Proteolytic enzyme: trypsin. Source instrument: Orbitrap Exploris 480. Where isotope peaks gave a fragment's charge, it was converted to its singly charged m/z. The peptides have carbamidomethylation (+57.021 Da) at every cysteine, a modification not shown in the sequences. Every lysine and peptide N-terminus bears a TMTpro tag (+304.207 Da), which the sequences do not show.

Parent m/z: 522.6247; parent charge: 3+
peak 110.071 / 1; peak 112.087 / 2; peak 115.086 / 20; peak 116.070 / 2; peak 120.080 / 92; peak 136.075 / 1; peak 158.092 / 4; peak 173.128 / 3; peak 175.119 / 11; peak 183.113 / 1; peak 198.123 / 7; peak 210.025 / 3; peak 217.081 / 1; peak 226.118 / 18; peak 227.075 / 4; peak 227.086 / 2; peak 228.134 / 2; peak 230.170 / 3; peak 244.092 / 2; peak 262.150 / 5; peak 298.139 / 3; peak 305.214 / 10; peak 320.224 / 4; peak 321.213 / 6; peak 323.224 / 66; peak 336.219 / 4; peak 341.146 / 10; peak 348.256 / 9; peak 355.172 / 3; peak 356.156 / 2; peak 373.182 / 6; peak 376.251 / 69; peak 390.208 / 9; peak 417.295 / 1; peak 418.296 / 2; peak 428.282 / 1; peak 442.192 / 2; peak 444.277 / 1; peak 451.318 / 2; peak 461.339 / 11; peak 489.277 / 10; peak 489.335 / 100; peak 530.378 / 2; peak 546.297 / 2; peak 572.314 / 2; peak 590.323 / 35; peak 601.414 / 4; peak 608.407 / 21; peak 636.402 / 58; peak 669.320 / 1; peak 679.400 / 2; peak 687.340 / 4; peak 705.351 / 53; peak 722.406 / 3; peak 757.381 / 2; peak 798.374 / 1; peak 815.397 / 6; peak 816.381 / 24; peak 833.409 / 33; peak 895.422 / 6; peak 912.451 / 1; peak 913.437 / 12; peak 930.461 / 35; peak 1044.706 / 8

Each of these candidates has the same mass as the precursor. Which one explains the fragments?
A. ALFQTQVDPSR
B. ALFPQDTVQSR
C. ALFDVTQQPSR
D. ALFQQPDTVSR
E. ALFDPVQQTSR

Answer B: ALFPQDTVQSR. Matched b and y fragment ions: 6 for A, 11 for B, 6 for C, 6 for D and 6 for E.

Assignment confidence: 99%
Peak identities: 112.087 is imm(R-NH3) | 120.080 is imm(F) | 158.092 is y1-NH3 | 175.119 is y1 | 198.123 is PQ-CO internal | 217.081 is DT internal | 226.118 is PQ internal | 228.134 is VQ internal | 244.092 is QD internal | 262.150 is y2 | 305.214 is tag ion | 341.146 is PQD internal | 348.256 is a1 | 373.182 is y3-NH3 | 376.251 is b1 | 390.208 is y3 | 442.192 is PQDT internal | 461.339 is a2 | 489.277 is y4 | 489.335 is b2 | 572.314 is y5-H2O | 590.323 is y5 | 608.407 is a3 | 636.402 is b3 | 669.320 is PQDTVQ internal | 687.340 is y6-H2O | 705.351 is y6 | 815.397 is y7-H2O | 816.381 is y7-NH3 | 833.409 is y7 | 912.451 is y8-H2O | 913.437 is y8-NH3 | 930.461 is y8